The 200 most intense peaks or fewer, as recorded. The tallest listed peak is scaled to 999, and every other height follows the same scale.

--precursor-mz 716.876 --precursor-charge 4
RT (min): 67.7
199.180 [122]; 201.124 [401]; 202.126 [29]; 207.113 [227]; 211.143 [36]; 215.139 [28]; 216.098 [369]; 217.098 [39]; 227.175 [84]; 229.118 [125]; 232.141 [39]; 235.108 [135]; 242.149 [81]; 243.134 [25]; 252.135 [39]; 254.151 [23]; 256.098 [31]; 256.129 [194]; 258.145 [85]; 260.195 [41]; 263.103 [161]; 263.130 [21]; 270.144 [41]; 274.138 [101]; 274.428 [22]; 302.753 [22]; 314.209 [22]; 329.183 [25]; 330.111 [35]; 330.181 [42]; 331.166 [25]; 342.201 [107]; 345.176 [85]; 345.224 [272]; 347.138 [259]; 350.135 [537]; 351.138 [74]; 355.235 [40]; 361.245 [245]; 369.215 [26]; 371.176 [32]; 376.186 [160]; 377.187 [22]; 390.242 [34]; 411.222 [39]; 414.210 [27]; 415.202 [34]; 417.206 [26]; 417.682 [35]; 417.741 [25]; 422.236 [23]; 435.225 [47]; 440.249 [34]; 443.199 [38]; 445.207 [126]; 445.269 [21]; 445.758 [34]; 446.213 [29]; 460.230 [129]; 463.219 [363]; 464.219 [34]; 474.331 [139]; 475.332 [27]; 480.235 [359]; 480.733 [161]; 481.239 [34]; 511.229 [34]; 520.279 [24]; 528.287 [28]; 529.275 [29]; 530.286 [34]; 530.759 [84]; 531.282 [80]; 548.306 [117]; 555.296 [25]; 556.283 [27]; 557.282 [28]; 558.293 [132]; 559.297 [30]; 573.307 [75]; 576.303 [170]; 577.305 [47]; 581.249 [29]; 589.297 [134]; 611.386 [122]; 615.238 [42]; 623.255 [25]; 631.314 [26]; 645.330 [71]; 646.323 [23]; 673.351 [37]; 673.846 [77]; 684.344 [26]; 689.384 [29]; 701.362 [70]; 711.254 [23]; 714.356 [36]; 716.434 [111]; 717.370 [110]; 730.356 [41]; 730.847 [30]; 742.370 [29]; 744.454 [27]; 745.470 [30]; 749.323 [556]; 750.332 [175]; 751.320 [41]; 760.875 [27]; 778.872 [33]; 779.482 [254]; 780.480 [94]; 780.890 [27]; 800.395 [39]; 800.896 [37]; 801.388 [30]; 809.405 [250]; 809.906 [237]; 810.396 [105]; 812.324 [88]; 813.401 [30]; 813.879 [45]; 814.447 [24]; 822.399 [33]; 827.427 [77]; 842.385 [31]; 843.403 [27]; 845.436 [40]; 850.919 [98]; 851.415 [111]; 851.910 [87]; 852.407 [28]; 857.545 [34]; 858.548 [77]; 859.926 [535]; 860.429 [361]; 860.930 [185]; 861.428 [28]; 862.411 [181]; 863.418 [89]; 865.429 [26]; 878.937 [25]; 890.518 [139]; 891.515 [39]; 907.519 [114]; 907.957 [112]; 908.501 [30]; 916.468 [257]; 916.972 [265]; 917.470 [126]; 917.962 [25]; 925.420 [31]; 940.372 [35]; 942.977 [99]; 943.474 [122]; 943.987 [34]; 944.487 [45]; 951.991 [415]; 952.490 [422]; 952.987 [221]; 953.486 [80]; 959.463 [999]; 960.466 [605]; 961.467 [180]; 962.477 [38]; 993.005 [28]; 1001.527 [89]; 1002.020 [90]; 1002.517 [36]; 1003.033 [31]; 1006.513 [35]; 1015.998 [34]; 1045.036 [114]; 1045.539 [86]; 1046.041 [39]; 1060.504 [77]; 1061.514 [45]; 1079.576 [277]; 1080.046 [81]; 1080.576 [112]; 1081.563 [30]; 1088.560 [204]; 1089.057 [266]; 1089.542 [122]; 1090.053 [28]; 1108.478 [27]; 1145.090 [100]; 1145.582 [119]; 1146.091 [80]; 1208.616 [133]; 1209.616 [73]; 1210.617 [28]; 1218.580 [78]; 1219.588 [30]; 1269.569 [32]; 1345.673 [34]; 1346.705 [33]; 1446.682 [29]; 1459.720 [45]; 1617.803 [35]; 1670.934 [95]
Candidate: ISFDLLSSVALTGTNHEGDQPAHLTLK
Match confidence: high
Elemental formula: C126H202N34O42
Calculated monoisotopic mass: 2863.4716 Da
Bonds covered: 21 of 26
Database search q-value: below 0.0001
Source protein: Electron transfer flavoprotein-ubiquinone oxidoreductase (Etf-QO, Q7JWF1)
Measured neutral mass: 2863.475 Da
Ions assigned: y2 = 260.195 | y3 = 361.245 | y4 = 474.331 | y5 = 611.386 | y7 = 779.482 | y7^2+ = 390.242 | y8 = 907.519 | y10 = 1079.576 | y11 = 1208.616 | y12 = 1345.673 | y12^2+ = 673.351 | y13 = 1459.720 | y13^2+ = 730.356 | y14^2+ = 780.890 | y15 = 1617.803 | y15^2+ = 809.405 | y16^2+ = 859.926 | y17^2+ = 916.468 | y18^2+ = 951.991 | y19^2+ = 1001.527 | y20^2+ = 1045.036 | y21^2+ = 1088.560 | y22^2+ = 1145.090 | b2 = 201.124 | b4 = 463.219 | b5 = 576.303 | b6 = 689.384 | y8-NH3 = 890.518 | y8-H2O^2+ = 445.269 | y8-NH3^2+ = 445.758 | y10-H2O^2+ = 531.282 | y15-H2O^2+ = 800.395 | y16-H2O^2+ = 850.919 | y16-NH3^2+ = 851.415 | y17-NH3^2+ = 907.957 | y18-H2O^2+ = 942.977 | y19-NH3^2+ = 993.005 | y21-NH3^2+ = 1080.046 | b3-H2O = 330.181 | b4-H2O = 445.207 | b5-H2O = 558.293 | b8-H2O = 845.436 | a4 = 435.225 | a5 = 548.306 | LL-CO internal = 199.180 | SF-CO internal = 207.113 | LT internal = 215.139 | SF-H2O internal = 217.098 | LL internal = 227.175 | DL internal = 229.118 | SF internal = 235.108 | SSV-H2O internal = 256.129 | SVA internal = 258.145 | FD internal = 263.103 | SSV internal = 274.138 | LLS internal = 314.209 | DLL internal = 342.201 | SSVA internal = 345.176 | SFD internal = 350.135 | FDL internal = 376.186 | b2 M+1 = 202.126 | SFD internal M+1 = 351.138 | FDL internal M+1 = 377.187 | b4-H2O M+1 = 446.213 | b4 M+1 = 464.219 | y4 M+1 = 475.332 | b5-H2O M+1 = 559.297 | b5 M+1 = 577.305 | y7 M+1 = 780.480 | y15-H2O^2+ M+1 = 800.896 | y15^2+ M+1 = 809.906 | y16-NH3^2+ M+1 = 851.910 | y16-NH3^2+ M+2 = 852.407 | y16^2+ M+1 = 860.429 | y16^2+ M+2 = 860.930 | y16^2+ M+3 = 861.428 | y8-NH3 M+1 = 891.515 | y17^2+ M+1 = 916.972 | y17^2+ M+2 = 917.470 | y18-H2O^2+ M+1 = 943.474 | y18^2+ M+1 = 952.490 | y18^2+ M+2 = 952.987 | y18^2+ M+3 = 953.486 | y19^2+ M+1 = 1002.020 | y19^2+ M+2 = 1002.517 | y20^2+ M+1 = 1045.539 | y20^2+ M+2 = 1046.041 | y10 M+1 = 1080.576 | y21^2+ M+1 = 1089.057 | y22^2+ M+1 = 1145.582 | y22^2+ M+2 = 1146.091 | y11 M+1 = 1209.616 | y11 M+2 = 1210.617
Probably mixed in: TNMLLQLDGTTPIC[Carbamidomethyl]EDIGR, 3+, precursor 716.35. Ions: b2 = 216.098 | y2 = 232.141 | y3 = 345.224 | b3 = 347.138 | b5 = 573.307 | y5 = 589.297 | b6 = 701.362 | y6 = 749.323 | b7 = 814.447 | y7 = 862.411 | y8 = 959.463 | y9 = 1060.504 | y11 = 1218.580 | y13 = 1446.682

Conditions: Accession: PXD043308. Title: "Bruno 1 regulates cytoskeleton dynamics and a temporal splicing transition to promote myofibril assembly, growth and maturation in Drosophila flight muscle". The analysed material came from Drosophila melanogaster. Experimental condition: material: flight muscle. The protease used was trypsin. Fragmentation: HCD; instrument: Q Exactive HF.